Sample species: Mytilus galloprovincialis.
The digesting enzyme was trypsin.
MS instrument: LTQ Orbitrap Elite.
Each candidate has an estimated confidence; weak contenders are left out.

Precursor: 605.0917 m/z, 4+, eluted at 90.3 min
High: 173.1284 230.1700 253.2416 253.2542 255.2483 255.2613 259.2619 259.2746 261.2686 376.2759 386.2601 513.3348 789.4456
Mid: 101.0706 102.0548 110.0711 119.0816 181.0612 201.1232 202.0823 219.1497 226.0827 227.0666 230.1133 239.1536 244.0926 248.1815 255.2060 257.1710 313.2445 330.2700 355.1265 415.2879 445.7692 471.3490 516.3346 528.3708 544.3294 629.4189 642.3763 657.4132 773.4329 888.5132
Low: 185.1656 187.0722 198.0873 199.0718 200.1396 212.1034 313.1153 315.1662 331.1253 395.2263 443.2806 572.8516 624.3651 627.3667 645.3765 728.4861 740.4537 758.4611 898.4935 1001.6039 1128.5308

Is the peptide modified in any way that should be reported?
Yep: a TMT 6/10/11-plex tag on K4 and a TMT 6/10/11-plex tag on K17.

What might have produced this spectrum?
TVIK(+229.16)GETQESNLVFEHK(+229.16) (confidence 99%)

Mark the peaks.
173.1284 -> a2 | 230.1700 -> whole tag | 789.4456 -> y4 | 513.3348 -> y2 | 376.2759 -> y1 | 201.1232 -> b2 | 642.3763 -> y3 | 888.5132 -> y5 | 101.0706 -> Q immonium | 544.3294 -> int(K(+229.16)GE) | 110.0711 -> H immonium | 657.4132 -> int(IK(+229.16)GE) | 528.3708 -> int(IK(+229.16)G) | 257.1710 -> y2(2+) | 102.0548 -> E immonium | 315.1662 -> int(SNL) | 645.3765 -> int(K(+229.16)GET) | 331.1253 -> int(ESN) | 624.3651 -> y3-H2O | 728.4861 -> b5 | 395.2263 -> y4(2+) | 313.1153 -> int(ESN-H2O) | 1001.6039 -> y6

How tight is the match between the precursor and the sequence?
With a calculated m/z of 605.0915, the error comes to +0.4 ppm.